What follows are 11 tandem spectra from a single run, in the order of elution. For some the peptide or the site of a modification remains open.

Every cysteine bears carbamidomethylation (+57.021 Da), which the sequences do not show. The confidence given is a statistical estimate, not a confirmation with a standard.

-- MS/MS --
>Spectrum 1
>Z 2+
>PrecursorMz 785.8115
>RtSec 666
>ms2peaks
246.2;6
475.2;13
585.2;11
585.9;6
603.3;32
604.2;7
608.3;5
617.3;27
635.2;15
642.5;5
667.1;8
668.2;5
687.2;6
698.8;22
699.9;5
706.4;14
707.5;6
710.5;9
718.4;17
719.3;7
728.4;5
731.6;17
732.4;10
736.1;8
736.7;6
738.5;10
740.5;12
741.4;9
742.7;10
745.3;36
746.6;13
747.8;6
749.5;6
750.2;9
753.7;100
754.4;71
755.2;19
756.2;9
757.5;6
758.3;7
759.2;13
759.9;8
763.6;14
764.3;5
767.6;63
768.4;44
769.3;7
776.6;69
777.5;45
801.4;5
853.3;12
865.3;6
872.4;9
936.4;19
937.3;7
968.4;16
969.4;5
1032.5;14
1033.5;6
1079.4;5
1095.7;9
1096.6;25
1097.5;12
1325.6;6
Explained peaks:
* 246.2 = y2+ +AR
* 603.3 = y5+ +NEN
* 718.4 = y6+ +N[Deamidated]
* 865.3 = y7+ +M[Oxidation]
* 936.4 = y8+ +A
* 1096.6 = y9+ +C
* 742.7 = y12++ +SYH
* 475.2 = b4+
* 635.2 = b5+ +C
* 706.4 = b6+ +A
* 853.3 = b7+ +M[Oxidation]
* 968.4 = b8+ +N[Deamidated]
* 1325.6 = b11+ +NEN
* 1079.4 = y9-NH3+
* 608.3 = y10-H2O++
* 617.3 = b5-H2O+ or y10++
* 698.8 = y11++ or b12++
* 776.6 = parent-H2O++
* 604.2 = y5+ 13C
* 707.5 = b6+ 13C
* 719.3 = y6+ 13C
* 937.3 = y8+ 13C
* 969.4 = b8+ 13C
* 1097.5 = y9+ 13C
Best match: SSYHCAM[Oxidation]N[Deamidated]NENAR (strong, 90%); SSYHCAM[Oxidation]NNEN[Deamidated]AR (very weak, 5%)
PTMs: oxidation on M7 and deamidation on N8
Formula: C60H91N21O25S2
Calculated mass: 1569.5936 Da
Matched intensity: 36%
Bond coverage: 7 of 12

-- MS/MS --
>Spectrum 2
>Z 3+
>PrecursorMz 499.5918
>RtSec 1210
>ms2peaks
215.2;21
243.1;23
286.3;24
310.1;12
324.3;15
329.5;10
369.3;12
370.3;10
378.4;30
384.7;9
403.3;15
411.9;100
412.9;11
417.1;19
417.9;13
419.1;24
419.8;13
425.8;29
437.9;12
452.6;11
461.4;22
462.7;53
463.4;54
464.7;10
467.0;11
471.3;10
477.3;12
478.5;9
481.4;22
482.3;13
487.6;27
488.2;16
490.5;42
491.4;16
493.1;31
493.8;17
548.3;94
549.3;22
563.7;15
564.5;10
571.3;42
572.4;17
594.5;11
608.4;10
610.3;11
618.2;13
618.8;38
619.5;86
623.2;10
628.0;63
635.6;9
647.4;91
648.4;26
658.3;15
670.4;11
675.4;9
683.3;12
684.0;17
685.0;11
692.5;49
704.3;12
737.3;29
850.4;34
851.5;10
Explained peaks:
* 310.1 = y2+ +YK
* 548.3 = y4+ +TH
* 647.4 = y5+ +V
* 437.9 = y7++ +NI
* 563.7 = y9++ +HD
* 628.0 = y10++ +Q
* 692.5 = y11++ +E
* 243.1 = b2+ +LE
* 623.2 = b5+ +QHD
* 737.3 = b6+ +N
* 369.3 = b6++
* 850.4 = b7+ +I
* 425.8 = b7++
* 594.5 = b10++ +VTH
* 215.2 = a2+
* 549.3 = y4+ 13C
* 648.4 = y5+ 13C
* 851.5 = b7+ 13C
Best match: LEQHDNIVTHYK (very strong, 99%)
PTMs: none
Formula: C66H101N19O21
Calculated mass: 1495.7419 Da
Matched intensity: 36%
Bond coverage: 8 of 11

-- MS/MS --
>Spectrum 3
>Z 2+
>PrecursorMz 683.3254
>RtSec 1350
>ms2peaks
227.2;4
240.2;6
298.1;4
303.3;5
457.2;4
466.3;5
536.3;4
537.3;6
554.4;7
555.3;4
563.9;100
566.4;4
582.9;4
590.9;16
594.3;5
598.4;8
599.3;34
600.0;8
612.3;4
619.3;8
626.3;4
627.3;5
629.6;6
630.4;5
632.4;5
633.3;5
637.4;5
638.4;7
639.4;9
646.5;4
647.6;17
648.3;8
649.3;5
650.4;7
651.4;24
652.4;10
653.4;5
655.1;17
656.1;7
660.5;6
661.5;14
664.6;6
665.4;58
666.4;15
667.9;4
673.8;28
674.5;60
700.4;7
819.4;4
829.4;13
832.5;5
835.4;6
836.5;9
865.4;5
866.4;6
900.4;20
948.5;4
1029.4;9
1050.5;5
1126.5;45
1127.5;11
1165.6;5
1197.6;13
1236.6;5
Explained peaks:
* 700.4 = y6+
* 829.4 = y7+ +E
* 900.4 = y8+ +A
* 1029.4 = y9+ +E
* 1126.5 = y10+ +P
* 563.9 = y10++
* 1197.6 = y11+ +A
* 599.3 = y11++
* 240.2 = b3+ +APA
* 466.3 = b5+ +PE
* 537.3 = b6+ +A
* 666.4 = b7+ +E
* 457.2 = y4-NH3+
* 648.3 = b7-H2O+
* 638.4 = a7+
* 674.5 = parent-H2O++
* 1127.5 = y10+ 13C
Best match: APAPEAED[Dehydrated]EEVAR (weak, 50%); APAPEAEDE[Dehydrated]EVAR (very weak, 25%); APAPEAEDEE[Dehydrated]VAR (very weak, 15%)

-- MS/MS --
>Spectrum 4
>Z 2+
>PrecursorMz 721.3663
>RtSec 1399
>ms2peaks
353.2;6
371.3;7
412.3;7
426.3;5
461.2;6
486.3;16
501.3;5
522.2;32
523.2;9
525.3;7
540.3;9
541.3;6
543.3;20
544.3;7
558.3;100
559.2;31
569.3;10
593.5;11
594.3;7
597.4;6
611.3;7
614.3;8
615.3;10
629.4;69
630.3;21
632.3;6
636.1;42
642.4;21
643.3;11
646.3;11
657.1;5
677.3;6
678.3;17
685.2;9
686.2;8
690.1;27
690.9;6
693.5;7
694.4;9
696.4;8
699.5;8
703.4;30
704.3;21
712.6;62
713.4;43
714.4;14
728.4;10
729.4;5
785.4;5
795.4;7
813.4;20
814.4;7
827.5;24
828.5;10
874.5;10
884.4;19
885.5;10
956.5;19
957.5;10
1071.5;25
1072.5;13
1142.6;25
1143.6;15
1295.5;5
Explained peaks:
* 461.2 = y4+
* 558.3 = y5+ +P
* 629.4 = y6+ +A
* 728.4 = y7+ +V
* 827.5 = y8+ +V
* 956.5 = y9+ +E
* 1071.5 = y10+ +D
* 1142.6 = y11+ +A
* 636.1 = y12++ +K
* 371.3 = b3+ +[Acetyl]-EKA
* 486.3 = b4+ +D
* 615.3 = b5+ +E
* 714.4 = b6+ +V
* 813.4 = b7+ +V
* 884.4 = b8+ +A
* 1295.5 = b12+
* 540.3 = y5-H2O+
* 611.3 = y6-H2O+
* 353.2 = b3-H2O+
* 597.4 = b5-H2O+
* 696.4 = b6-H2O+
* 795.4 = b7-H2O+
* 785.4 = a7+
* 712.6 = parent-H2O++
* 559.2 = y5+ 13C
* 630.3 = y6+ 13C
* 729.4 = y7+ 13C
* 814.4 = b7+ 13C
* 828.5 = y8+ 13C
* 885.5 = b8+ 13C
* 957.5 = y9+ 13C
* 1072.5 = y10+ 13C
* 1143.6 = y11+ 13C
Best match: [Acetyl]-EKADEVVAPGQEK (strong, 85%)
PTMs: acetylation on the N-terminus
Formula: C61H100N16O24
Calculated mass: 1440.7096 Da
Matched intensity: 62%
Bond coverage: 10 of 12

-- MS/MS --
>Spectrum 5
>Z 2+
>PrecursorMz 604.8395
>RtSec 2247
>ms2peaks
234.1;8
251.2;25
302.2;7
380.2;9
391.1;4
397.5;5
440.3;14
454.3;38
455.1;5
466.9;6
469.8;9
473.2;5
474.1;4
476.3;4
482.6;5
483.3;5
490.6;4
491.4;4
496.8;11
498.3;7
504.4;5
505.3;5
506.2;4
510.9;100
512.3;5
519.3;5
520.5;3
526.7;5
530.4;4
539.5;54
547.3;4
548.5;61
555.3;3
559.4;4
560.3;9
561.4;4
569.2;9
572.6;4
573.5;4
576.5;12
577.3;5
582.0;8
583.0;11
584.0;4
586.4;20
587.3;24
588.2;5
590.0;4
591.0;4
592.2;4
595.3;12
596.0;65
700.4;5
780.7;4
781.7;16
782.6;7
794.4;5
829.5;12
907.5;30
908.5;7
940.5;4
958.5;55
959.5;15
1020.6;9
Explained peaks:
* 302.2 = y3+ +LGL
* 700.4 = y6+ +REI
* 829.5 = y7+ +E
* 958.5 = y8+ +E
* 548.5 = y9++ +H
* 251.2 = b2+ +IH
* 380.2 = b3+ +E
* 794.4 = b6+ +ERE
* 907.5 = b7+ +I
* 454.3 = b7++
* 1020.6 = b8+ +L
* 510.9 = b8++
* 940.5 = y8-H2O+
* 491.4 = b4-H2O+
* 539.5 = b9++ or y9-H2O++
* 596.0 = parent-H2O++
* 908.5 = b7+ 13C
* 959.5 = y8+ 13C
Best match: IHEEREILGL (very strong, 99%)
PTMs: none
Formula: C53H89N15O17
Calculated mass: 1207.6561 Da
Matched intensity: 62%
Bond coverage: 7 of 9

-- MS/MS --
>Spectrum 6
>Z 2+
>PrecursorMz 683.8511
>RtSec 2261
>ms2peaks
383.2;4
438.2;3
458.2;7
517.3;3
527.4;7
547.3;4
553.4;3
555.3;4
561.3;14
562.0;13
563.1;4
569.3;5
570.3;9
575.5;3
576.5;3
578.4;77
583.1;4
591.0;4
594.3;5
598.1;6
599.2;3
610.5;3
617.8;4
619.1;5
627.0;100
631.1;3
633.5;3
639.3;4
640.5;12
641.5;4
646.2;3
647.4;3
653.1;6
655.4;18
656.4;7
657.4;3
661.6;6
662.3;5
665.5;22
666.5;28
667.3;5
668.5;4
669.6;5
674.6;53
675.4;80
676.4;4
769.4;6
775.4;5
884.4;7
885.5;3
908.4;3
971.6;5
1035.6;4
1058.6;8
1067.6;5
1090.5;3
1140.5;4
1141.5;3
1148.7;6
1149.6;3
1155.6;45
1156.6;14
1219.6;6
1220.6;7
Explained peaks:
* 527.4 = y5+
* 640.5 = y6+ +L
* 769.4 = y7+ +E
* 884.4 = y8+ +D
* 971.6 = y9+ +S
* 1058.6 = y10+ +S
* 1155.6 = y11+ +P
* 578.4 = y11++
* 627.0 = y12++ +P
* 1220.6 = b12+
* 1090.5 = b11-NH3+
* 570.3 = a6+
* 674.6 = parent-H2O++
* 641.5 = y6+ 13C
* 885.5 = y8+ 13C
* 1156.6 = y11+ 13C
Best match: NPPSSDELD[Dehydrated]GIIK (strong, 85%)
PTMs: dehydration on D9
Formula: C59H95N15O22
Calculated mass: 1365.6776 Da
Matched intensity: 51%
Bond coverage: 9 of 12

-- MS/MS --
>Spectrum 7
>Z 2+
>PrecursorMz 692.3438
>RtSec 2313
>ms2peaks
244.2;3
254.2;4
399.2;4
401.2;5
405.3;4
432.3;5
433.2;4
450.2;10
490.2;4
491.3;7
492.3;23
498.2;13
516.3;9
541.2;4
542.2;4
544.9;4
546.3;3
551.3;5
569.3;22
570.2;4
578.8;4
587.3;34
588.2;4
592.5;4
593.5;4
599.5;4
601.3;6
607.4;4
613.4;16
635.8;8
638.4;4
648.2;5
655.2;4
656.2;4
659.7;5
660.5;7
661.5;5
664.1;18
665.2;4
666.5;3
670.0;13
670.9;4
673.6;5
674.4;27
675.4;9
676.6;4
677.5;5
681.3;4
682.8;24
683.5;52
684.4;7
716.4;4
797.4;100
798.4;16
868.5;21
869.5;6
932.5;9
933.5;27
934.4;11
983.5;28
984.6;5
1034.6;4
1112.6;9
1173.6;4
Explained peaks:
* 601.3 = y5+
* 797.4 = y7+ +PV
* 868.5 = y8+ +A
* 983.5 = y9+ +D
* 492.3 = y9++
* 1112.6 = y10+ +E
* 613.4 = y11++ +L
* 401.2 = b4+
* 516.3 = b5+ +D
* 587.3 = b6+ +A
* 254.2 = b3-H2O+
* 498.2 = b5-H2O+
* 569.3 = b6-H2O+
* 244.2 = a3+
* 683.5 = parent-H2O++
* 570.2 = b6-H2O+ 13C
* 588.2 = b6+ 13C
* 798.4 = y7+ 13C
* 869.5 = y8+ 13C
* 984.6 = y9+ 13C
Best match: ASLEDAPVDDLT[Dehydrated]R (very weak, 35%); ASLEDAPVDD[Dehydrated]LTR (very weak, 25%); ASLEDAPVD[Dehydrated]DLTR (very weak, 25%)

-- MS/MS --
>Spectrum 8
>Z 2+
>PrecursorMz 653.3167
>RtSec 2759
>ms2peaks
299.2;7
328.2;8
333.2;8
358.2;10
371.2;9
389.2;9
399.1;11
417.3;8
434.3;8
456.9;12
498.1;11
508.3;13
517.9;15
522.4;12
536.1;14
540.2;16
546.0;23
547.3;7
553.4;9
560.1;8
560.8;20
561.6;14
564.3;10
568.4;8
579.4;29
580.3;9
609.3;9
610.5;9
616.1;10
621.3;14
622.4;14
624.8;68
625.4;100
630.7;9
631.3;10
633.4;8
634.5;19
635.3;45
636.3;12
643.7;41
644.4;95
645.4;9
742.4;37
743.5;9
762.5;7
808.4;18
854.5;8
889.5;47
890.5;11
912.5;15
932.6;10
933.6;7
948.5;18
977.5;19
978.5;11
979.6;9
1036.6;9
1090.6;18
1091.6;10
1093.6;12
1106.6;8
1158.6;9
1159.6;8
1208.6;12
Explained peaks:
* 508.3 = y4+
* 579.4 = y5+ +A
* 742.4 = y6+ +Y
* 889.5 = y7+ +F
* 1036.6 = y8+ +F
* 1093.6 = y9+ +G
* 1208.6 = y10+ +D
* 417.3 = b4+
* 564.3 = b5+ +F
* 328.2 = y3-NH3+
* 399.1 = b4-H2O+
* 389.2 = a4+
* 644.4 = parent-H2O++
* 580.3 = y5+ 13C
* 743.5 = y6+ 13C
* 890.5 = y7+ 13C
Best match: PDGFFYAYVAR (strong, 90%)
PTMs: none
Formula: C64H84N14O16
Calculated mass: 1304.6190 Da
Matched intensity: 30%
Bond coverage: 7 of 10

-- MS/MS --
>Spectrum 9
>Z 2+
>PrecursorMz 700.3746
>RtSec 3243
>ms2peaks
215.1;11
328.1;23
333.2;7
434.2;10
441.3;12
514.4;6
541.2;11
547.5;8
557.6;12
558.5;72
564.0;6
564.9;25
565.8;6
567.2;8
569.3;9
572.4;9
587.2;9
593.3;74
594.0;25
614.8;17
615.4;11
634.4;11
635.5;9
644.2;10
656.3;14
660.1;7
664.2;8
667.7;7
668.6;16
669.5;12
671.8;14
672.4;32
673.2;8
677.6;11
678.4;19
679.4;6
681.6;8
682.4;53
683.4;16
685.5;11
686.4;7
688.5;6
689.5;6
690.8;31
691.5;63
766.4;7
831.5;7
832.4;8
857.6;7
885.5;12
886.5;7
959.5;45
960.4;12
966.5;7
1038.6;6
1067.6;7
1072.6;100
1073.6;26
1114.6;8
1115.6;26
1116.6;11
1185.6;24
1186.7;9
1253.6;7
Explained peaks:
* 333.2 = y3+ +GEK
* 434.2 = y4+ +T
* 547.5 = y5+ +L
* 634.4 = y6+ +S
* 959.5 = y9+ +D[Dehydrated]DL
* 1072.6 = y10+ +L
* 1185.6 = y11+ +I
* 593.3 = y11++
* 215.1 = b2+ +DV
* 328.1 = b3+ +I
* 441.3 = b4+ +L
* 766.4 = b7+ +D[Dehydrated]DL
* 966.5 = b9+ +SL
* 1067.6 = b10+ +T
* 1253.6 = b12+ +GE
* 691.5 = parent-H2O++
* 960.4 = y9+ 13C
* 1073.6 = y10+ 13C
* 1186.7 = y11+ 13C
Best match: DVILD[Dehydrated]DLSLTGEK (weak, 45%); DVILDD[Dehydrated]LSLTGEK (weak, 45%)

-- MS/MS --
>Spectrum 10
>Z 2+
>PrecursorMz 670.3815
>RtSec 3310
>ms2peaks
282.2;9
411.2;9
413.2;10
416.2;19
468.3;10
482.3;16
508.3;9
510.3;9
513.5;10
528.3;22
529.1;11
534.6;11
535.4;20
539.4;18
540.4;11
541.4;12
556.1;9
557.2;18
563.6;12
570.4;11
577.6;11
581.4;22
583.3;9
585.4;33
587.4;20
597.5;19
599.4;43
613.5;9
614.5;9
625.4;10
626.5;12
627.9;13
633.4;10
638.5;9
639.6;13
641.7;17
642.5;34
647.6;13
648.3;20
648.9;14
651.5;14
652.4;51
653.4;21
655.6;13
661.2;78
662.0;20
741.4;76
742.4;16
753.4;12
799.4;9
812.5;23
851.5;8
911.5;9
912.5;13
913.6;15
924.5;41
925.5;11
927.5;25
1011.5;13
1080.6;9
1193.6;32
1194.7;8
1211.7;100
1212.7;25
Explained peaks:
* 416.2 = y4+
* 741.4 = y7+ +PDI
* 812.5 = y8+ +A
* 927.5 = y9+ +D
* 413.2 = b4+
* 528.3 = b5+ +D
* 599.4 = b6+ +A
* 924.5 = b9+ +PDI
* 1011.5 = b10+ +S
* 1080.6 = b11+ +S[Dehydrated]
* 1193.6 = b12+ +L
* 282.2 = b3-H2O+
* 510.3 = b5-H2O+
* 581.4 = b6-H2O+
* 661.2 = parent-H2O++
* 742.4 = y7+ 13C
* 925.5 = b9+ 13C
* 1194.7 = b12+ 13C
Best match: VSIIDAPDISS[Dehydrated]LK (moderate, 70%); VSIIDAPDIS[Dehydrated]SLK (very weak, 15%)

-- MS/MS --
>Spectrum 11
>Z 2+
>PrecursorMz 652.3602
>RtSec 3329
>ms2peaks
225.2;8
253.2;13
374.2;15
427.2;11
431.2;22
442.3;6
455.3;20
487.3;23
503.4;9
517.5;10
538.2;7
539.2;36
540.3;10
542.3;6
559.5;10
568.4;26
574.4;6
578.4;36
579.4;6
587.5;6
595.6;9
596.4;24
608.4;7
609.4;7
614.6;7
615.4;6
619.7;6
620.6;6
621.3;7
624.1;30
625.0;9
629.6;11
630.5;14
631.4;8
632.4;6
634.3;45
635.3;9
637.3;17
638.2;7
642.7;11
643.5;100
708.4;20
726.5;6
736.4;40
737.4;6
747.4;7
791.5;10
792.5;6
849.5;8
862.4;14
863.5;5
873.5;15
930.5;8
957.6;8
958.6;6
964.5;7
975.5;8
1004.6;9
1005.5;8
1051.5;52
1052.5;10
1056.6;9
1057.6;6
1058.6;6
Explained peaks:
* 374.2 = y4+
* 431.2 = y5+ +G
* 578.4 = y6+ +F
* 736.4 = y8+ +SA
* 849.5 = y9+ +L
* 964.5 = y10+ +D
* 1051.5 = y11+ +S
* 253.2 = b2+ +[Delta:H(2)C(2)]-LL
* 455.3 = b4+ +SD
* 568.4 = b5+ +L
* 726.5 = b7+ +SA
* 873.5 = b8+ +F
* 930.5 = b9+ +G
* 1058.6 = b11+ +GA
* 637.3 = b6-H2O+
* 708.4 = b7-H2O+
* 225.2 = a2+
* 427.2 = a4+
* 643.5 = parent-H2O++
* 579.4 = y6+ 13C
* 638.2 = b6-H2O+ 13C
* 737.4 = y8+ 13C
* 1052.5 = y11+ 13C
Best match: [Delta:H(2)C(2)]-LLSDLSAFGGAAR (moderate, 80%)

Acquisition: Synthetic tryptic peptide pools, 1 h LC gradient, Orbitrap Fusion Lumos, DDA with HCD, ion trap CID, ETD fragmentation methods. Sample details: run type: standard; material: synthetic tryptic peptide pool. Precursor fragmentation: CID. Fragment m/z values are accurate only to about 0.5. Sample: chemically synthesised peptides.